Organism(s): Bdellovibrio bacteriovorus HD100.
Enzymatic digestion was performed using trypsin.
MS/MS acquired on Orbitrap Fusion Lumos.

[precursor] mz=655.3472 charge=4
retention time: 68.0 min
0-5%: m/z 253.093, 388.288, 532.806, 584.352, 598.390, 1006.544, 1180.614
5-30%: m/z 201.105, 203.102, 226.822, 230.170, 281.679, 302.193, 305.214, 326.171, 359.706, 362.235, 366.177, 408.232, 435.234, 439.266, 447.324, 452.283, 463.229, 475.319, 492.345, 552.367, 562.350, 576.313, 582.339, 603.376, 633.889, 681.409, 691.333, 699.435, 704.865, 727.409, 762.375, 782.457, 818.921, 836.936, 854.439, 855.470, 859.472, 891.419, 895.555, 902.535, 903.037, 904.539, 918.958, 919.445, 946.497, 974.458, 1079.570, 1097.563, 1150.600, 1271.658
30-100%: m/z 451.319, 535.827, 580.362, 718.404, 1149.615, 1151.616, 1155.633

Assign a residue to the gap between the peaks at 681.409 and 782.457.
The gap is 101.048, which matches threonine (T), residue mass 101.048.

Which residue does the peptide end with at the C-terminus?
K (lysine).

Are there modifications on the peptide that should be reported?
Yes: a TMTpro tag on the N-terminus and a TMTpro tag on K18.

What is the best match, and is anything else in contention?
(tmtpro)-GLQDPMPIDHIDAETTEK(tmtpro) [0.99]

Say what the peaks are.
203.102 = internal-TT, 253.093 = internal-DH, 281.679 = y2-H2O++, 305.214 = tag ion, 326.171 = internal-PID, 362.235 = b1, 366.177 = internal-IDH, 447.324 = a2, 451.319 = y1, 463.229 = internal-PIDH, 475.319 = b2, 562.350 = y2-H2O, 576.313 = internal-PIDHI, 580.362 = y2, 603.376 = b3, 681.409 = y3, 704.865 = b10++, 718.404 = b4, 782.457 = y4, 818.921 = b12++, 836.936 = y12++, 854.439 = b13++, 918.958 = b14++, 946.497 = b6, 1097.563 = y7, 1271.658 = b9
Probably co-isolated: (tmtpro)-FFQQPALR/2 at m/z 655.88, with 584.352 = y5, 727.409 = b3, 855.470 = b4, 859.472 = y7